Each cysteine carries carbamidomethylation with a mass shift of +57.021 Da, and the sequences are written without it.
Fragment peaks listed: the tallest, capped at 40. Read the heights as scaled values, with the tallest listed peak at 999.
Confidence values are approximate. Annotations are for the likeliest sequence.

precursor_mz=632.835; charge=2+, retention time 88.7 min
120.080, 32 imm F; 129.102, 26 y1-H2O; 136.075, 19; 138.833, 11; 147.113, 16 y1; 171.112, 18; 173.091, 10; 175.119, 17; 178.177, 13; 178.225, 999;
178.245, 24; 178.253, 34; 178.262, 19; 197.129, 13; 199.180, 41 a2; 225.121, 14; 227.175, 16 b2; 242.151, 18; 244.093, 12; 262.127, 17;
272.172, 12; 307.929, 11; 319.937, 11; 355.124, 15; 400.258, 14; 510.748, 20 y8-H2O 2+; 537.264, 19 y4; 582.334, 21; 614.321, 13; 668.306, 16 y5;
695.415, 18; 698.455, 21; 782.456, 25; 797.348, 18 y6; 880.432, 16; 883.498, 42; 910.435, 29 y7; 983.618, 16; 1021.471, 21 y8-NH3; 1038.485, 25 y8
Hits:
1. ILQLEMENFK 90%
Formula: C57H93N13O17S | Calculated mass: 1263.6533 Da | Matched intensity: 16% | Bonds covered: 6 of 9 | Neutral mass: 1263.655 Da

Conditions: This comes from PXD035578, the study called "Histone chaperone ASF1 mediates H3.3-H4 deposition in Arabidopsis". organism=Arabidopsis thaliana. Recorded for this sample: strain: Col-0; method: IP-MS, 140 min gradient, Orbitrap. enzyme=trypsin. Fragmentation: HCD.